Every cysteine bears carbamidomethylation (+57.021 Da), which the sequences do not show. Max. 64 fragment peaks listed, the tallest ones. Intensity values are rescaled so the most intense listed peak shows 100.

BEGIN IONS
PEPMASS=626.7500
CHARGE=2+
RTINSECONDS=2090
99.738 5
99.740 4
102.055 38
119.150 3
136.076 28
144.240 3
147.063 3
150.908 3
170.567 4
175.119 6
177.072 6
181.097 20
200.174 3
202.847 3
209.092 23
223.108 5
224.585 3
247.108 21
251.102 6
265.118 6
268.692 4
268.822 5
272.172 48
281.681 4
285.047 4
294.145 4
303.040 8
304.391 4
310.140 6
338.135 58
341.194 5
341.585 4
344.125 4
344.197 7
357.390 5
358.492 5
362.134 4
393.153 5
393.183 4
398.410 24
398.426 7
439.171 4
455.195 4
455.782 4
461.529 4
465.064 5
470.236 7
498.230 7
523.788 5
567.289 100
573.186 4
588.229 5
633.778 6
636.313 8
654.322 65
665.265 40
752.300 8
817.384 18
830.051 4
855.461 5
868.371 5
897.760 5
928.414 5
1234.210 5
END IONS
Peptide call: (pyro)-QPEYSPES(ph)PR [firm, 99%]
Elemental formula: C51H74N13O22P
Calculated mass: 1251.4809 Da
Mass error: +3.6 ppm
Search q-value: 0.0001
Source protein: Coiled-coil domain-containing protein 86 (CCDC86, Q9H6F5)
Species: Homo sapiens
Neutral mass: 1251.485 Da
Residues the ladder does not order: Q1-P2, P6-E7
Fragment annotation: {"175.119": "y1", "272.172": "y2", "439.171": "y3", "665.265": "y5", "752.300": "y6", "209.092": "b2", "338.135": "b3", "588.229": "b5", "341.194": "y3-H3PO4", "470.236": "y4-H3PO4", "567.289": "y5-H3PO4", "654.322": "y6-H3PO4", "817.384": "y7-H3PO4", "181.097": "a2", "310.140": "a3", "223.108": "YS-CO internal", "251.102": "YS internal", "102.055": "imm E", "136.076": "imm Y"}

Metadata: The sample was obtained from Homo sapiens. The sample: strain: U2OS expressing HA-RelA; material: HA-RelA immunoprecipitate from cell lysate; genotype: stable HA-RelA expression; extract: TiO2 phosphopeptide enrichment; medium: DMEM with 10% fetal bovine serum. Peptides were generated by digestion with trypsin. The instrument in this experiment was Q Exactive HF; ions were fragmented by CID.